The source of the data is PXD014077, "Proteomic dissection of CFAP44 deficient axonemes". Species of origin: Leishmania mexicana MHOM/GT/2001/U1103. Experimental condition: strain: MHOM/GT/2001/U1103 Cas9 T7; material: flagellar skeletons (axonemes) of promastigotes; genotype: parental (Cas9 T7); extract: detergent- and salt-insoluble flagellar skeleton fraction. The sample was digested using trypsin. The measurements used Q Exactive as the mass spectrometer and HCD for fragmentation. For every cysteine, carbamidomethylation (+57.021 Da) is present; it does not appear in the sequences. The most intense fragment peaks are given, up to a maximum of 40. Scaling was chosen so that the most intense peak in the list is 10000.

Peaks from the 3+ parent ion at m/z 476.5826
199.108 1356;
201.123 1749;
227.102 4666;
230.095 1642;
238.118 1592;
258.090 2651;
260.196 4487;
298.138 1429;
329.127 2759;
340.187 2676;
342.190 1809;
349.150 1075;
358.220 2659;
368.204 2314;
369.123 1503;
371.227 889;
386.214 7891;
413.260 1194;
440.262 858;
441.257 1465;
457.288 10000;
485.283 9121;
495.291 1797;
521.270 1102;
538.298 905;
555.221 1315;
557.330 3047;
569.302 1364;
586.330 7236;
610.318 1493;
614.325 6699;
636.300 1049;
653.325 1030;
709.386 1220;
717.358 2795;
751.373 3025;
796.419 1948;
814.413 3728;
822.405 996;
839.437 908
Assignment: RAGTVEPCAPELK [99%]
Modified residues: only the fixed ones | Calculated mass: 1426.7238 Da | Intensity explained: 64% | Bonds covered: 6 of 12 | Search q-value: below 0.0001 | Protein's organism: Leishmania mexicana | Observed mass: 1426.726 Da
Annotated peaks: 457.288 a5 | 485.283 b5 | 386.214 b4 | 586.330 a6 | 614.325 b6 | 260.196 y2 | 814.413 y7 | 557.330 y5 | 717.358 y6 | 329.127 int PCA | 340.187 int PEL | 358.220 a4 | 368.204 b4-H2O | 298.138 int APE | 555.221 int PCAPE | 371.227 y3-H2O